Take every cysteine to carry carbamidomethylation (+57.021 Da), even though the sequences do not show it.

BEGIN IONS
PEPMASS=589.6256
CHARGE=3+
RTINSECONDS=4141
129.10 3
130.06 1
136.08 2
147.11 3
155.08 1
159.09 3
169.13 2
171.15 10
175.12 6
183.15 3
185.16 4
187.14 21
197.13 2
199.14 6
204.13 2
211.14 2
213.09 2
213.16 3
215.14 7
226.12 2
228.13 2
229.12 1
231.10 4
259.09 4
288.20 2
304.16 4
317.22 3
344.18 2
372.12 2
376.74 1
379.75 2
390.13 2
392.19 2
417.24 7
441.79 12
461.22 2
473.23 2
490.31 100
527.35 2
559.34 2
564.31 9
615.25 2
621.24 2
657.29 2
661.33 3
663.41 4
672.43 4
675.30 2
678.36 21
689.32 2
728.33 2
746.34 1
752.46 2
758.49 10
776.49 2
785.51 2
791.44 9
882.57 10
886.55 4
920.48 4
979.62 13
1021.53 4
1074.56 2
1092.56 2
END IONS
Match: TIEEMAATEINFIER
Chance of being right: 99%
Also possible: n/a
Formula: C76H123N19O27S | Calculated monoisotopic mass: 1765.8557 Da | Precursor error: -0.4 ppm | Intensity explained: 32%
Labelled peaks:
175.12,y1
304.16,y2
417.24,y3
564.31,y4
678.36,y5
791.44,y6
920.48,y7
1021.53,y8
1092.56,y9
215.14,b2
344.18,b3
675.30,b6
746.34,b7
661.33,y5-NH3
1074.56,y9-H2O
197.13,b2-H2O
657.29,b6-H2O
728.33,b7-H2O
187.14,a2
372.12,int. EEM-H2O
390.13,int. EEM

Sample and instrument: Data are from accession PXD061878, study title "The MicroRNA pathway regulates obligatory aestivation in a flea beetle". The specimen is from Psylliodes chrysocephalus. Sample conditions: material: whole body, adult females (pool of 4). Peptides were produced with trypsin as the protease. Instrument = Q Exactive; fragmentation = HCD.